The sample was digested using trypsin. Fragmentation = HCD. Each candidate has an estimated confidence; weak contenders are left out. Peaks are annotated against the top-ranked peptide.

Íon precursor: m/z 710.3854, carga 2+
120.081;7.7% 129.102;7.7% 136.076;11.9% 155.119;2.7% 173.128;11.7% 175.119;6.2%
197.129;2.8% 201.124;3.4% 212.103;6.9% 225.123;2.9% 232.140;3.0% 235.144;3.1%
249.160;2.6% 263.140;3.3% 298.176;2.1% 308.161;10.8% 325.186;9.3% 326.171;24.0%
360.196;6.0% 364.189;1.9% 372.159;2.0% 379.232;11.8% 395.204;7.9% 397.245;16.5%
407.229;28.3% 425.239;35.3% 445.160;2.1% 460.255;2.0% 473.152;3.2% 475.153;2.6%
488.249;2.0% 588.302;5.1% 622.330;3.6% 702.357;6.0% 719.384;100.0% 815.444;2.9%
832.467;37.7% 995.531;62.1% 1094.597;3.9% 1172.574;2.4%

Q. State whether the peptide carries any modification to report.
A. The answer is yes: cyclisation to pyroglutamate on the N-terminus.

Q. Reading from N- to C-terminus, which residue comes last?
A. The residue is arginine (R).

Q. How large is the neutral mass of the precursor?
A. 1418.756 Da, the result of (m/z minus 1.00728) times 2.

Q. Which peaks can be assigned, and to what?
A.
136.076: Y immonium
173.128: int(TV-CO)
175.119: y1+
197.129: a2+
201.124: int(TV)
212.103: int(PN)
225.123: b2+
232.140: y2+
235.144: int(VY-CO)
263.140: int(VY)
298.176: a3+
308.161: b3-H2O+
325.186: int(LPN)
326.171: b3+
360.196: y6++
364.189: int(TVY)
395.204: y3+
397.245: a4+
407.229: b4-H2O+
425.239: b4+
488.249: int(YLPN)
588.302: b5+
622.330: y5+
702.357: y6-NH3+
719.384: y6+
815.444: y7-NH3+
832.467: y7+
995.531: y8+
1094.597: y9+

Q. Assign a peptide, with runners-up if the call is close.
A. [-17.0265]-QITVYLPNIYGR (almost certain)

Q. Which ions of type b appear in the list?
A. b2, b3, b4 and b5.

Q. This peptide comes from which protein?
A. ATP-dependent zinc metalloprotease FtsH (ftsH, A0A6B7ILH2, Scytosiphon promiscuus), residues 359 to 370.